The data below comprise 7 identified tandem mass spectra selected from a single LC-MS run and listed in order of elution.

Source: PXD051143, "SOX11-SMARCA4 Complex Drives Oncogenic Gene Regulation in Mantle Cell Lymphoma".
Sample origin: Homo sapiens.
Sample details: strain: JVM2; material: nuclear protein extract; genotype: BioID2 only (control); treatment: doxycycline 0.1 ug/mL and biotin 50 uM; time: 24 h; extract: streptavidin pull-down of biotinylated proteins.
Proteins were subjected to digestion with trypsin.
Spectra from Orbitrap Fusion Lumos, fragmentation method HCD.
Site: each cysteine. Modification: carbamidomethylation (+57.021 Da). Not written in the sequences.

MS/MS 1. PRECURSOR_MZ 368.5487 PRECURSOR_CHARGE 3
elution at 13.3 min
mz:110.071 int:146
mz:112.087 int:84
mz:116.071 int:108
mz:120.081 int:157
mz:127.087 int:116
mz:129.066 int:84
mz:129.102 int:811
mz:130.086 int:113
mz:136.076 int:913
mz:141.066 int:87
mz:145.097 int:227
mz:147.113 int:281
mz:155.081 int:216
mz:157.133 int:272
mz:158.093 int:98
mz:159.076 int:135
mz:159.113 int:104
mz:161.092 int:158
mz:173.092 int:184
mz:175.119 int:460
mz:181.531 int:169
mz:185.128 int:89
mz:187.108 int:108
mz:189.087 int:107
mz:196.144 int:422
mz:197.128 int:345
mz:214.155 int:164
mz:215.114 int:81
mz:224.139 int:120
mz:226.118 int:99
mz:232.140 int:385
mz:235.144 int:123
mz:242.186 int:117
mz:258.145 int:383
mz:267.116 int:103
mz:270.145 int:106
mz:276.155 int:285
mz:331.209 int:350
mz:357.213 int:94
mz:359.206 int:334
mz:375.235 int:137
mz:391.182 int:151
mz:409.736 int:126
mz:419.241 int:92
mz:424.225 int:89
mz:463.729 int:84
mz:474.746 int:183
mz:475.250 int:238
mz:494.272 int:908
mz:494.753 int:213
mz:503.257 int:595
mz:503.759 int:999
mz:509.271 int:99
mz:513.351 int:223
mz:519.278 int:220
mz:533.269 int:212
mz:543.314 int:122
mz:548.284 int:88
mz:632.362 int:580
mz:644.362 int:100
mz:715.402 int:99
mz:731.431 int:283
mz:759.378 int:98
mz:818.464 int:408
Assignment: LATSVLKDEK (confidence 99%)
Identified fragments: y(1) = 147.113, y(2) = 276.155, y(3) = 391.182, y(4) = 519.278, y(5) = 632.362, y(6) = 731.431, y(7) = 818.464, y(7)^2 = 409.736, b(2) = 185.128, y(1)-18 = 129.102, y(1)-17 = 130.086, y(2)-18 = 258.145, y(6)-18^2 = 357.213, a(2) = 157.133

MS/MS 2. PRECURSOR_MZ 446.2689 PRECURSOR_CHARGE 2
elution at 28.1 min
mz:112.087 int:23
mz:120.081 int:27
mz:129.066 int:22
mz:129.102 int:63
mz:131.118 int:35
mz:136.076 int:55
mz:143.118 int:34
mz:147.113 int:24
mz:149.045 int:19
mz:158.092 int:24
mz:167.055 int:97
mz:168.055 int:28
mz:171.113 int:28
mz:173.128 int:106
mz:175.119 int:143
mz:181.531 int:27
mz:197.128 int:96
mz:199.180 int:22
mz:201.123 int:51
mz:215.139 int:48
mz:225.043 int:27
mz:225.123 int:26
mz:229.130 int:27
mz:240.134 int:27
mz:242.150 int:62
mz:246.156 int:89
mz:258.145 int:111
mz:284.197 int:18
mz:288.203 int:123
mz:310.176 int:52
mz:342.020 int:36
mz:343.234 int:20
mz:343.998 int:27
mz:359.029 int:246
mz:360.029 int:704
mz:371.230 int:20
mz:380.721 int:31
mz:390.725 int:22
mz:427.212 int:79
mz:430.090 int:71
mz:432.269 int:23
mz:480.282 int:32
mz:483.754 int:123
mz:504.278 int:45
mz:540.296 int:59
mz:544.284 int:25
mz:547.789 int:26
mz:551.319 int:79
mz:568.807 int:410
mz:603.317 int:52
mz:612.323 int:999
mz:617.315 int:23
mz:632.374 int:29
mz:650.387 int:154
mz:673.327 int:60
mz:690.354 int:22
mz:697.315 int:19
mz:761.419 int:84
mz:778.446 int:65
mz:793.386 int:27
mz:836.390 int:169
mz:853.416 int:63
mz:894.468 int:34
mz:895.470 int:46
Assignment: IQVAGIYK (confidence 90%)
Identified fragments: y(1) = 147.113, y(2) = 310.176, y(4) = 480.282, y(5) = 551.319, y(6) = 650.387, y(7) = 778.446, b(2) = 242.150, y(1)-18 = 129.102, y(7)-17 = 761.419, b(2)-17 = 225.123, Y immonium = 136.076

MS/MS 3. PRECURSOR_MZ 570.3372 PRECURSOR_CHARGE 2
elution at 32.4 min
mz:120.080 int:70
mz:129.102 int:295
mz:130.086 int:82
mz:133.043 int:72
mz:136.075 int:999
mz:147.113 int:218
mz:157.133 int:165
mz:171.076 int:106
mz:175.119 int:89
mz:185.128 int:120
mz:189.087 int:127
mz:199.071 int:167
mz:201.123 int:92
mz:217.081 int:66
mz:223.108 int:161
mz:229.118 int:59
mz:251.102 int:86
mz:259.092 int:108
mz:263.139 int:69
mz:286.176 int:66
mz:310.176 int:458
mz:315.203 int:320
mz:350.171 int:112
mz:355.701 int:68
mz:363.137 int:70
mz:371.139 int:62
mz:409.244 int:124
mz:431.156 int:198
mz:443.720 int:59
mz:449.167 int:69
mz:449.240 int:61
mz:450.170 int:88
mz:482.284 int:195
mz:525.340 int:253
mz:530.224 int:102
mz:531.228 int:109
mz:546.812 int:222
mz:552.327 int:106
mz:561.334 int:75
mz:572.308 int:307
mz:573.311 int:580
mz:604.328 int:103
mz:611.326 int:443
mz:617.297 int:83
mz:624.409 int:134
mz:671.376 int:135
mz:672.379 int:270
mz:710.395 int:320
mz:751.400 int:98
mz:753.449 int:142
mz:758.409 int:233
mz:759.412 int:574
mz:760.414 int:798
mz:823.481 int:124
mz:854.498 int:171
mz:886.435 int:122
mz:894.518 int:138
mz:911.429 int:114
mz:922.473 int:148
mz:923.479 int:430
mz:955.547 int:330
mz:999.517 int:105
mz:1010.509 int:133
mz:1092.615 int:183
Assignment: ALTTEVPIPAK (confidence 99%)
Identified fragments: y(1) = 147.113, y(3) = 315.203, y(5) = 525.340, y(6) = 624.409, y(7) = 753.449, y(8) = 854.498, y(9) = 955.547, b(2) = 185.128, b(3) = 286.176, y(1)-18 = 129.102, y(1)-17 = 130.086, y(2)-17 = 201.123, a(2) = 157.133, p-18^2 = 561.334
Probably co-isolated: MKEEVPTALVEAHVR (3+), giving y(1) = 175.119, y(4) = 482.284, y(5) = 611.326, b(5) = 617.297, y(6) = 710.395, y(7) = 823.481, b(8) = 886.435, y(8) = 894.518, b(9) = 999.517, y(10) = 1092.615

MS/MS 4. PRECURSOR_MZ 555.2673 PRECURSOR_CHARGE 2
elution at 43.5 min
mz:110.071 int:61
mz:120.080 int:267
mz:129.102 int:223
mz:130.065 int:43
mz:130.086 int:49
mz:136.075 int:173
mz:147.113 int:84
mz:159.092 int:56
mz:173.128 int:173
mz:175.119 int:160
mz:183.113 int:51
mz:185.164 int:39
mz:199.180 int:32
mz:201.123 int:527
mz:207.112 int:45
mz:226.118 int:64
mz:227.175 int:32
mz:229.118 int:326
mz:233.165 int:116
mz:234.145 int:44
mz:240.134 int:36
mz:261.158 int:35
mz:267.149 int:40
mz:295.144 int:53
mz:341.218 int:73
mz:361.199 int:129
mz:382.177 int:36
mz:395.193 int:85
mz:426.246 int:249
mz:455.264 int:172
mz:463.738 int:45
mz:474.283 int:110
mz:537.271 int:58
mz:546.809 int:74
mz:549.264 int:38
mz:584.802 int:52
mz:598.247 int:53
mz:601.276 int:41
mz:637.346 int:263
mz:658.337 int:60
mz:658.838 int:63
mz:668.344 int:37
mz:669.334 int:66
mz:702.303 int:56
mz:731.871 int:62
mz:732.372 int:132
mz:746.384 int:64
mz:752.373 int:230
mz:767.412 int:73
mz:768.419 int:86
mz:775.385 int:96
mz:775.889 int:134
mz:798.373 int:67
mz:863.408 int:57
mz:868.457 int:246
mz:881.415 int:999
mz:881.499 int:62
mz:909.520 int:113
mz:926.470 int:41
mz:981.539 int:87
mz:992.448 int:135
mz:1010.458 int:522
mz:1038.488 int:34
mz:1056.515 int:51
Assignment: VEEDYLWR (confidence 99%)
Identified fragments: y(1) = 175.119, y(2) = 361.199, y(3) = 474.283, y(4) = 637.346, y(5) = 752.373, y(6) = 881.415, y(7) = 1010.458, b(2) = 229.118, y(6)-18 = 863.408, y(7)-18 = 992.448, a(2) = 201.123, Y immonium = 136.075, W immonium = 159.092

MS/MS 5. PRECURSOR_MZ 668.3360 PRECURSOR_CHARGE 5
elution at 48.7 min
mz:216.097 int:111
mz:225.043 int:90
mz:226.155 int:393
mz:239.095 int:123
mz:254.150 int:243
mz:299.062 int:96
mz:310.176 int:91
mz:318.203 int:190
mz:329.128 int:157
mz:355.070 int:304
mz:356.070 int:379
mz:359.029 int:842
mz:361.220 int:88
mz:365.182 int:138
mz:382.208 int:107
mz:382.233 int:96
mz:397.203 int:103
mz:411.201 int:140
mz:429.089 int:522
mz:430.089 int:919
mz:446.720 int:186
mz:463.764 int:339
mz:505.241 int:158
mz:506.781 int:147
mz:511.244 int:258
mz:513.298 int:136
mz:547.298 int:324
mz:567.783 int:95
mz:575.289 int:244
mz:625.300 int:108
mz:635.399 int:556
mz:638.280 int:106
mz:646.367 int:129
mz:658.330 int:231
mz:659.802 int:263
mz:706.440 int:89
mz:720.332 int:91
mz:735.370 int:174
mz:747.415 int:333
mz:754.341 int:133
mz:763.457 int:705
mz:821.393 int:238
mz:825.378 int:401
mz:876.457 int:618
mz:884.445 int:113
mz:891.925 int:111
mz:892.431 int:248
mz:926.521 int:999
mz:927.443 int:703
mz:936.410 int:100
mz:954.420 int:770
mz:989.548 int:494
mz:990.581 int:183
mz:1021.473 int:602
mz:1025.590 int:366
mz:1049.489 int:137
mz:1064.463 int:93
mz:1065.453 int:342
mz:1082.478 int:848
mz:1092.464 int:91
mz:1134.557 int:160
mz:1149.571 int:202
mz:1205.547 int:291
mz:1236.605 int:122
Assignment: FERPQYAEILADHPDAPM(ox)SQVYGAPHLLR (confidence 99%)
Identified fragments: y(5) = 635.399, y(5)^2 = 318.203, y(6) = 706.440, y(7) = 763.457, y(7)^2 = 382.233, y(8) = 926.521, y(8)^2 = 463.764, y(9) = 1025.590, y(9)^2 = 513.298, y(16)^2 = 884.445, y(20)^3 = 735.370, b(5) = 658.330, b(6) = 821.393, b(6)^2 = 411.201, b(7) = 892.431, b(7)^2 = 446.720, b(8) = 1021.473, b(8)^2 = 511.244, b(9) = 1134.557, b(9)^2 = 567.783, b(15)^2 = 891.925, b(16)^2 = 927.443, b(18)^2 = 1049.489

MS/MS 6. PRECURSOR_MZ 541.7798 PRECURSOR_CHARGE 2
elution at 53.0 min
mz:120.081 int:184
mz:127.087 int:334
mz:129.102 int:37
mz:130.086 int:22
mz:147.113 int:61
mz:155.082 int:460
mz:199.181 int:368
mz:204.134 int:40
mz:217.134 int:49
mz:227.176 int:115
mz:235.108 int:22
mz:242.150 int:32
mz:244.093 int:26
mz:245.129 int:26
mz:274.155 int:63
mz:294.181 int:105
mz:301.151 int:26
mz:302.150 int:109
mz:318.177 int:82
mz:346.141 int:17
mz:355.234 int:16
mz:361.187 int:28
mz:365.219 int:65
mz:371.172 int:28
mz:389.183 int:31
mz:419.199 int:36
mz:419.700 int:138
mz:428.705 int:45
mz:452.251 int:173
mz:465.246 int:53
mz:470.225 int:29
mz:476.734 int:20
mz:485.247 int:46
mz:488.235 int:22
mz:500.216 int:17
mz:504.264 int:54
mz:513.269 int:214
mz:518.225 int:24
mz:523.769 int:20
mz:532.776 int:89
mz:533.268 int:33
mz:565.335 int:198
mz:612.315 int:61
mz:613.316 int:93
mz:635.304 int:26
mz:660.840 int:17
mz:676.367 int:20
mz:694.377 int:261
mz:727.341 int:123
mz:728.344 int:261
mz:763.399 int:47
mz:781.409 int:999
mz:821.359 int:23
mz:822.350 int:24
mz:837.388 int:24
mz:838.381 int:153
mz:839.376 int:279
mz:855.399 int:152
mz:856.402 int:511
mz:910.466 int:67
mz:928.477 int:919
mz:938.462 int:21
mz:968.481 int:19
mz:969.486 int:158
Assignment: GPFSEISAFK (confidence 99%)
Identified fragments: y(1) = 147.113, y(2) = 294.181, y(3) = 365.219, y(4) = 452.251, y(5) = 565.335, y(6) = 694.377, y(7) = 781.409, y(8) = 928.477, y(9)^2 = 513.269, b(2) = 155.082, b(3) = 302.150, b(4) = 389.183, b(5) = 518.225, y(1)-18 = 129.102, y(1)-17 = 130.086, y(6)-18 = 676.367, y(7)-18 = 763.399, y(8)-18 = 910.466, y(9)-18^2 = 504.264, b(4)-18 = 371.172, b(5)-18 = 500.216, a(2) = 127.087, a(3) = 274.155, a(4) = 361.187, p-18^2 = 532.776, p-17^2 = 533.268, int(PF-28) = 217.134, int(FS) = 235.108, int(PF) = 245.129, F immonium = 120.081
Probably co-isolated: LLQDFFNGK (2+), giving y(2) = 204.134, b(2) = 227.176, y(3) = 318.177, b(3) = 355.234, y(4) = 465.246, y(5) = 612.315, y(6) = 727.341, y(7) = 855.399, y(8) = 968.481

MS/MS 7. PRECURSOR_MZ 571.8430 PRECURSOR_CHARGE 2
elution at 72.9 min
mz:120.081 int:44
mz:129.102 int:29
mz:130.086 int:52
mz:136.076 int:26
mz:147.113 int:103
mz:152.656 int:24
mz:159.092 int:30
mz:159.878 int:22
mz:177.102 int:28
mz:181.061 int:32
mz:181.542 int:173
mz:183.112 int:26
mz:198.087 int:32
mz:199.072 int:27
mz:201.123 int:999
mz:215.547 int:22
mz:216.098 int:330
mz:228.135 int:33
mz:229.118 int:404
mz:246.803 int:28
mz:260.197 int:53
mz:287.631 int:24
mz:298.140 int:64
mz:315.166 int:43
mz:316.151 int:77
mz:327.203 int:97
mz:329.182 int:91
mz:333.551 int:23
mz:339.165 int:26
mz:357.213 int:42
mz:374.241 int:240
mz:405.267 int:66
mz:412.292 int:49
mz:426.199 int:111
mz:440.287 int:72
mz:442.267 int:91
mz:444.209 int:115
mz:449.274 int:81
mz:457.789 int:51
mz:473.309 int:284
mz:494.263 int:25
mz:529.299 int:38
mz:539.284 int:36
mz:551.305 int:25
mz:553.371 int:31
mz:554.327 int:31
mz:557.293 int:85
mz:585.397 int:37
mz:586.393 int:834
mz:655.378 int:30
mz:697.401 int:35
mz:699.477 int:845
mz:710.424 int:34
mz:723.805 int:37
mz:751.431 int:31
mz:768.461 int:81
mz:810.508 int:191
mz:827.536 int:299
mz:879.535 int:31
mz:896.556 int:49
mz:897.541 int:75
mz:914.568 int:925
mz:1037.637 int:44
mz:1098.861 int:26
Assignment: DLSQILVNIK (confidence 99%)
Identified fragments: y(1) = 147.113, y(2) = 260.197, y(3) = 374.241, y(4) = 473.309, y(5) = 586.393, y(6) = 699.477, y(7) = 827.536, y(8) = 914.568, y(8)^2 = 457.789, b(2) = 229.118, b(3) = 316.151, b(4) = 444.209, b(5) = 557.293, y(1)-18 = 129.102, y(1)-17 = 130.086, y(3)-17 = 357.213, y(7)-17 = 810.508, y(8)-18 = 896.556, y(8)-17 = 897.541, y(8)-17^2 = 449.274, b(3)-18 = 298.140, b(4)-18 = 426.199, b(5)-18 = 539.284, b(7)-18 = 751.431, a(2) = 201.123, a(5) = 529.299, int(SQ-18) = 198.087, int(SQ) = 216.098, int(NI) = 228.135, int(LVN) = 327.203, int(LSQ) = 329.182, int(ILVN) = 440.287, int(LSQI) = 442.267